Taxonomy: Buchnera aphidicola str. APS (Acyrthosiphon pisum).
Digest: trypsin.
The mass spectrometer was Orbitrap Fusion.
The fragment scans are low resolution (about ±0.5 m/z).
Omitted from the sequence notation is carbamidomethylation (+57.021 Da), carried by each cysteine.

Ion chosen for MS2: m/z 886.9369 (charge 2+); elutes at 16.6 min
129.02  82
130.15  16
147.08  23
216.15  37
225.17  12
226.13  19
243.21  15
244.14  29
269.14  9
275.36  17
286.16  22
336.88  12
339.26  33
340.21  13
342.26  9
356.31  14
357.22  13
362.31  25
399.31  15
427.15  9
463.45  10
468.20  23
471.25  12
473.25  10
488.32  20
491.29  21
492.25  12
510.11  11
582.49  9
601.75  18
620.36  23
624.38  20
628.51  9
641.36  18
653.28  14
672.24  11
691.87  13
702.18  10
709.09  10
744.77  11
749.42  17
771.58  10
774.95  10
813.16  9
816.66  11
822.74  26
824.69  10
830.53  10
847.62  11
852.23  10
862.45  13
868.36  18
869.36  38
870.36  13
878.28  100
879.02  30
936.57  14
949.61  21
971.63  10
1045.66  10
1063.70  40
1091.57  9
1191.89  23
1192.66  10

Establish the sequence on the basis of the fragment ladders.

The neutral mass is 1771.859 Da for the 2+ precursor at m/z 886.9369.

From the C-terminus, the y series, with water plus one proton (19.018) as its origin:
y1 147.08: +128.06 = K/Q
y2 275.36: +128.28 = K/Q
y3 362.31: +86.95 = S
y4 491.29: +128.98 = E
y5 620.36: +129.07 = E
y6 749.42: +129.06 = E
y7 862.45: +113.03 = L/I
y8 949.61: +87.16 = S
y9 1063.70: +114.09 = N
y10 1191.89: +128.19 = K/Q
Last y -> MH+ (whole peptide): 580.98 = a gap of unknown composition

b ions, from the N-terminus, starting at a proton (1.007):
b2 225.17: +224.16 = a gap that could be H + S
b3 339.26: +114.09 = N
b4 468.20: +128.94 = E
b5 582.49: +114.29 = N

These steps get as far as [gap 224.16]NEN(K/Q)NSLEEES(K/Q)(K/Q), leaving the gaps open. L is written for L/I.

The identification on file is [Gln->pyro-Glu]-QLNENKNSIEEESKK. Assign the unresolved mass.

The gap of 224.16 is [Gln->pyro-Glu]-QL, calculated 224.116.
Its calculated mass is 1771.859 Da, and the precursor gives 1771.859.

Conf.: 0.99
Peak annotations: 129.02 = y1-18; 147.08 = y1; 225.17 = b2; 275.36 = y2; 339.26 = b3; 362.31 = y3; 468.20 = b4; 473.25 = y4-18; 491.29 = y4; 582.49 = b5; 620.36 = y5; 749.42 = y6; 774.95 = y13^2+; 862.45 = y7; 878.28 = precursor-18^2+; 949.61 = y8; 1063.70 = y9; 1191.89 = y10